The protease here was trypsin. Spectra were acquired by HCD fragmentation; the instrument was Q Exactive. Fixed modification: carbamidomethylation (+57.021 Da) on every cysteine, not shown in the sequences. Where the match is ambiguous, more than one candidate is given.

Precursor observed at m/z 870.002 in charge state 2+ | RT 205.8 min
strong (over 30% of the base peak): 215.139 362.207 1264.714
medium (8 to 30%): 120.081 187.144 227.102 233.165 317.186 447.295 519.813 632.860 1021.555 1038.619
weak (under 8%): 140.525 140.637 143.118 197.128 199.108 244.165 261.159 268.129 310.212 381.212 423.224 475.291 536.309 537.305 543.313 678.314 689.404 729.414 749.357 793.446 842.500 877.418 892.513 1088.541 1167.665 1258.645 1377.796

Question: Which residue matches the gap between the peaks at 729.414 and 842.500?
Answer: A gap of 113.086 fits leucine or isoleucine (L/I), residue mass 113.084.

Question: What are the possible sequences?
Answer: TLFIPEPVISVAVEPK - firm

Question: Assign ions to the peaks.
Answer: imm F at 120.08 | a2 at 187.14 | b2-H2O at 197.13 | internal-PE-CO at 199.11 | b2 at 215.14 | internal-PE at 227.10 | internal-LF-CO at 233.17 | y2 at 244.17 | internal-LF at 261.16 | internal-PVI at 310.21 | b3 at 362.21 | internal-PEPV at 423.22 | a4 at 447.30 | b4 at 475.29 | y10++ at 519.81 | internal-PEPVI at 536.31 | y5 at 543.31 | y12++ at 632.86 | y13++ at 689.40 | y7 at 729.41 | y8 at 842.50 | y10 at 1038.62 | y11 at 1167.67 | y12 at 1264.71 | y13 at 1377.80

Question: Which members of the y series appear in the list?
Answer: y2, y5, y7, y8, y10, y11, y12 and y13.